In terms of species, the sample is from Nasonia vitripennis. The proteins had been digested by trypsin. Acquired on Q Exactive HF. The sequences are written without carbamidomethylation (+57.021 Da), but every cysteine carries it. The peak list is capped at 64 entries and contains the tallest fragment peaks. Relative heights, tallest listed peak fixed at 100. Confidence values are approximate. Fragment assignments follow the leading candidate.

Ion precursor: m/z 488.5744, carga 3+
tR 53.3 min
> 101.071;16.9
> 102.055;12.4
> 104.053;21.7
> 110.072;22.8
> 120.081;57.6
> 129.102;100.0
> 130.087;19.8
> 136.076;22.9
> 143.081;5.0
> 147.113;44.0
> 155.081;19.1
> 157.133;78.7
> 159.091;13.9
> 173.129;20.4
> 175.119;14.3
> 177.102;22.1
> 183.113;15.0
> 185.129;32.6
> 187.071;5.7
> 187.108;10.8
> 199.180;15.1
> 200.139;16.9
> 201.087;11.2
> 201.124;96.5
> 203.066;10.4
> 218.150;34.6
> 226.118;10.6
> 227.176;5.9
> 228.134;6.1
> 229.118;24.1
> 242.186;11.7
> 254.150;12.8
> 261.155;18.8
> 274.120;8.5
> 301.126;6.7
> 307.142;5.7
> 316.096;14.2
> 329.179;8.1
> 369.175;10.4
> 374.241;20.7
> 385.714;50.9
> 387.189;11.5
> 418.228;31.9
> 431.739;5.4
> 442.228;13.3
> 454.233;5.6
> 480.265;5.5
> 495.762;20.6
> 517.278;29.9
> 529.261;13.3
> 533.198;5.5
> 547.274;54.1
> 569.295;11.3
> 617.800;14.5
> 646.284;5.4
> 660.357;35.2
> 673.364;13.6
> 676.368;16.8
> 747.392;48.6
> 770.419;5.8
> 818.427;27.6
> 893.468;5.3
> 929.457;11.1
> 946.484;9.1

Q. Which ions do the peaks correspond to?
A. 147.113 [y1 +K], 218.150 [y2 +A], 418.228 [y4 +AE], 547.274 [y5 +E], 660.357 [y6 +L], 747.392 [y7 +S], 818.427 [y8 +A], 946.484 [y9 +Q], 185.129 [b2 +AL], 387.189 [b4 +DS], 646.284 [b6 +MQ], 129.102 [y1-H2O], 130.087 [y1-NH3], 200.139 [y2-H2O], 201.124 [y2-NH3], 329.179 [y3-H2O], 529.261 [y5-H2O], 929.457 [y9-NH3], 369.175 [b4-H2O], 157.133 [a2], 201.087 [internal EA], 203.066 [internal DS], 229.118 [internal LD], 101.071 [imm(Q)], 102.055 [imm(E)], 104.053 [imm(M)]

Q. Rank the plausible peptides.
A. ALDSMQASLEAEAK, probability 99%

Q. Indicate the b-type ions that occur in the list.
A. b2, b4 and b6.